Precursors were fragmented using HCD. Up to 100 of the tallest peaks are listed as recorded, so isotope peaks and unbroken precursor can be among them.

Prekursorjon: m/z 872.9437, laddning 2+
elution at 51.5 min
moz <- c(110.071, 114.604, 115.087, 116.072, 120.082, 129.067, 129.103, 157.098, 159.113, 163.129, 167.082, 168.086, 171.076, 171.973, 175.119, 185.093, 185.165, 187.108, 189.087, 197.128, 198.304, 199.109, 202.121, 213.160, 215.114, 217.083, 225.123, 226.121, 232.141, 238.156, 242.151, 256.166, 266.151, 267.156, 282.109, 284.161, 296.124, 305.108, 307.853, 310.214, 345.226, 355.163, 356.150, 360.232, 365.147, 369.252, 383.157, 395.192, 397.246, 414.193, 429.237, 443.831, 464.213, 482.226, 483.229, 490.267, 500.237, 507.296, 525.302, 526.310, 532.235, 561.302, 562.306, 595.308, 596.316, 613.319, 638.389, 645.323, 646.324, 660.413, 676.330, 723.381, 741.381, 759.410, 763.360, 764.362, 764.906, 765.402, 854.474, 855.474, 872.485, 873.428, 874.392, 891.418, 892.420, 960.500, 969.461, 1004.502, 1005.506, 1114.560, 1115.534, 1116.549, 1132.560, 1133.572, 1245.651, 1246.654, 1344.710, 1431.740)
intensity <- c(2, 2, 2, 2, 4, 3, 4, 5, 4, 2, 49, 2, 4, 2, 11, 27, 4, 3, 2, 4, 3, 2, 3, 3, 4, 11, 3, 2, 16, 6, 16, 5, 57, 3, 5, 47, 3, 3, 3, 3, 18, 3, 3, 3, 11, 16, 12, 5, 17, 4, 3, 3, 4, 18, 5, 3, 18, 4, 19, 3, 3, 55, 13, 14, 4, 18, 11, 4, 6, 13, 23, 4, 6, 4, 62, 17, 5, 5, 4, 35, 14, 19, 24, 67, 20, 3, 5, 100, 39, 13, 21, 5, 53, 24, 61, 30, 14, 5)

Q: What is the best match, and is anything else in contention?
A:
  TDPSVLQLQSDSELGR [99%]

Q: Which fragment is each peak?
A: [(1004.502, "y9"), (891.418, "y8"), (763.360, "y7"), (1245.651, "y11"), (266.151, "internal-PSV-H2O"), (561.302, "y5"), (1132.560, "y10"), (167.082, "internal-PS-H2O"), (284.161, "internal-PSV"), (1005.506, "y9 M+1"), (1246.654, "y11 M+1"), (185.093, "internal-PS"), (1133.572, "y10 M+1"), (676.330, "y6"), (1115.534, "y10-NH3"), (892.420, "y8 M+1"), (525.302, "internal-PSVLQ"), (613.319, "b6"), (345.226, "y3"), (500.237, "b5"), (482.226, "b5-H2O"), (397.246, "internal-PSVL"), (764.362, "y7 M+1"), (242.151, "internal-LQ"), (232.141, "y2"), (595.308, "b6-H2O"), (1344.710, "y12"), (562.306, "y5 M+1"), (1114.560, "y10-H2O"), (383.157, "b4-H2O"), (175.119, "y1"), (638.389, "internal-PSVLQL"), (217.083, "b2"), (741.381, "b7"), (765.402, "y14^2 M+1"), (764.906, "y14^2"), (483.229, "b5-H2O M+1"), (157.098, "internal-PS-CO"), (1431.740, "y13"), (159.113, "internal-SV-CO"), (854.474, "b8"), (185.165, "internal-VL-CO"), (596.316, "b6-H2O M+1"), (215.114, "y2-NH3"), (296.124, "b3-H2O"), (526.310, "internal-PSVLQ M+1"), (267.156, "internal-PSV-H2O M+1"), (187.108, "internal-SV"), (213.160, "internal-VL"), (189.087, "a2"), (168.086, "internal-PS-H2O M+1")]

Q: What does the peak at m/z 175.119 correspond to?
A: The m/z 175.119 peak is y1, meaning the last residue (R), charge 1+.